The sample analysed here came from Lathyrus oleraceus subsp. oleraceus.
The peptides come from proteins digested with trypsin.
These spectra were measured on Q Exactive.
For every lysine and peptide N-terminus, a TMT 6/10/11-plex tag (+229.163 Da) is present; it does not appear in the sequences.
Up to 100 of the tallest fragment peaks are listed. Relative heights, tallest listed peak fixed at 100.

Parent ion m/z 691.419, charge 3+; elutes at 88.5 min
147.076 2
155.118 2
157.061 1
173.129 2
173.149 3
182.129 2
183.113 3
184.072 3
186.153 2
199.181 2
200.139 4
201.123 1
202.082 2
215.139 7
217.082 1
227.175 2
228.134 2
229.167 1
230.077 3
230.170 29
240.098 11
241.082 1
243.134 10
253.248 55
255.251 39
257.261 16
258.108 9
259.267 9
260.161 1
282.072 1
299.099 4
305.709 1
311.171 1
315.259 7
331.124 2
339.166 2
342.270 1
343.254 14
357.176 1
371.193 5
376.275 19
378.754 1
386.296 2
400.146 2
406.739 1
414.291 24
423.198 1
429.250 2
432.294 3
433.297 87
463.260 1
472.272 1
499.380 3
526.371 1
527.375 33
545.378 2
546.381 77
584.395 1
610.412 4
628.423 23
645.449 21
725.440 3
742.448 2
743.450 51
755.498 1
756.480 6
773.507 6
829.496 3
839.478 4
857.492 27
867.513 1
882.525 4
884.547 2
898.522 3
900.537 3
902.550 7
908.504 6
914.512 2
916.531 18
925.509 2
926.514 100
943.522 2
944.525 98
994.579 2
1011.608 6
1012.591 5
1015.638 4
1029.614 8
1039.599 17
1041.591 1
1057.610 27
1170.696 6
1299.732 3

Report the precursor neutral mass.
Applying (m/z − 1.00728) × 3 yields 2071.235 Da.

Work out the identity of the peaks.
376.275 = y1 | 433.297 = y2 | 546.381 = y3 | 645.449 = y4 | 773.507 = y5 | 902.550 = y6 | 1015.638 = y7 | 343.254 = b1 | 414.291 = b2 | 527.375 = b3 | 628.423 = b4 | 743.450 = b5 | 857.492 = b6 | 944.525 = b7 | 1057.610 = b8 | 1170.696 = b9 | 1299.732 = b10 | 756.480 = y5-NH3 | 884.547 = y6-H2O | 610.412 = b4-H2O | 725.440 = b5-H2O | 839.478 = b6-H2O | 926.514 = b7-H2O | 1039.599 = b8-H2O | 315.259 = a1 | 386.296 = a2 | 499.380 = a3 | 829.496 = a6 | 916.531 = a7 | 1029.614 = a8 | 173.129 = int. SI-CO | 183.113 = int. SI-H2O | 184.072 = int. NS-H2O | 199.181 = int. II-CO | 200.139 = int. QV-CO | 201.123 = int. SI | 202.082 = int. NS | 215.139 = int. LT | 217.082 = int. TD | 227.175 = int. II | 228.134 = int. QV | 230.077 = int. DN | 240.098 = int. EQ-H2O | 243.134 = int. IE | 258.108 = int. EQ | 331.124 = int. TDN | 339.166 = int. EQV-H2O | 357.176 = int. EQV | 371.193 = int. IEQ | 230.170 = cleaved tag

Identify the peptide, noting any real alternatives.
#1 IALTDNSIIEQVLGK - confident, 99%

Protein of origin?
60S ribosomal protein L7-4 (KIW84_013959, A0A9D5GYW1, Pisum sativum), residues 163 to 177.

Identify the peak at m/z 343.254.
The signal at m/z 343.254 corresponds to b1, namely the first residue (I), charge 1+.

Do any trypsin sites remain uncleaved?
Missed sites: 0.

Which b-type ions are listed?
b1, b2, b3, b4, b5, b6, b7, b8, b9 and b10.